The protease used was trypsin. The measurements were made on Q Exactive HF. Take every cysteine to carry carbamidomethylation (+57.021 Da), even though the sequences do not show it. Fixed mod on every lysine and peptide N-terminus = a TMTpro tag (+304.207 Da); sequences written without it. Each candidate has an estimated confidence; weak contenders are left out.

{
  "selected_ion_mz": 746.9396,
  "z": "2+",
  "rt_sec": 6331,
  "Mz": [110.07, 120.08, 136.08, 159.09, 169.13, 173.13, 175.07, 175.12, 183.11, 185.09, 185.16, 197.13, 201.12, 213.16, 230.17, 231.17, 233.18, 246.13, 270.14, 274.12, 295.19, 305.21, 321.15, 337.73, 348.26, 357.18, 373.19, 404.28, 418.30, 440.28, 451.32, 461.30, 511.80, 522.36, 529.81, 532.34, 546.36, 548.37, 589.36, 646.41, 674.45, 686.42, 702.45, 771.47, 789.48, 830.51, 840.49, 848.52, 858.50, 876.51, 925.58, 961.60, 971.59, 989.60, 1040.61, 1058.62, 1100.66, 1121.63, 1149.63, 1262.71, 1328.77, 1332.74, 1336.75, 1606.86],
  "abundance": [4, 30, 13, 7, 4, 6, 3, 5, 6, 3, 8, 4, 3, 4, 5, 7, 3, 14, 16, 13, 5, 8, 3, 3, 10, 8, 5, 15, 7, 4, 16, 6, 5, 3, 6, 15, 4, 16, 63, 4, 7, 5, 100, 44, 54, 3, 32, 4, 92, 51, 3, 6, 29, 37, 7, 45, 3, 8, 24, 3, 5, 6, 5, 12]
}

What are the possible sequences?
VGAGLSSLCLVL
Est. probability: 99%

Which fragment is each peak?
| m/z | ion |
|---|---|
| 173.13 | internal LS-CO |
| 175.07 | internal SS |
| 183.11 | internal LS-H2O |
| 201.12 | internal LS |
| 213.16 | y2-H2O |
| 231.17 | y2 |
| 246.13 | internal LC-CO |
| 274.12 | internal LC |
| 305.21 | cleaved tag |
| 373.19 | internal CLV |
| 404.28 | b1 |
| 461.30 | b2 |
| 532.34 | b3 |
| 589.36 | b4 |
| 674.45 | a5 |
| 702.45 | b5 |
| 771.47 | b6-H2O |
| 789.48 | b6 |
| 848.52 | a7 |
| 858.50 | b7-H2O |
| 876.51 | b7 |
| 961.60 | a8 |
| 971.59 | b8-H2O |
| 989.60 | b8 |
| 1121.63 | a9 |
| 1149.63 | b9 |
| 1262.71 | b10 |

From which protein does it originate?
Putative hydrolase DDAH2 (Ddah2, Q6MG60), residues 268 to 279 (shared; other genes: 1).

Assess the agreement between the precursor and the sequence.
The expected m/z is 746.9400, making the error -0.6 ppm.